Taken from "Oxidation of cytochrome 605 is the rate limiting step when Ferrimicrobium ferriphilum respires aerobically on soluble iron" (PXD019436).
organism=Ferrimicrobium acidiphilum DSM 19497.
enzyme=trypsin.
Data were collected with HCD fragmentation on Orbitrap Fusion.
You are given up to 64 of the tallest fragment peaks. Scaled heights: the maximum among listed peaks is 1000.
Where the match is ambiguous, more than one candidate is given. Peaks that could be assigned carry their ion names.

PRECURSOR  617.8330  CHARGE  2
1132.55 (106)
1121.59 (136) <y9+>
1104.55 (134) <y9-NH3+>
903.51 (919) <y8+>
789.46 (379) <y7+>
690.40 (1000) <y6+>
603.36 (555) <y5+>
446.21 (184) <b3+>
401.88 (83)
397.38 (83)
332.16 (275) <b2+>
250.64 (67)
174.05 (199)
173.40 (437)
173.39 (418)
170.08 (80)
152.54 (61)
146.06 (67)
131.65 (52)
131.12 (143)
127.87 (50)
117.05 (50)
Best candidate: LW(+31.99)NVSPALFR
Estimated probability: 90%
Mods: dioxidation on W2 | Molecular formula: C58H87N15O15 | Calculated mass: 1233.6506 Da | Mass error: +0.7 ppm | Bonds covered: 5 of 9 | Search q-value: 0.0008 | Protein match: Heme A synthase (ctaA2, A0A0D8FQR8) | Taxon: Ferrimicrobium acidiphilum | Neutral mass: 1233.651 Da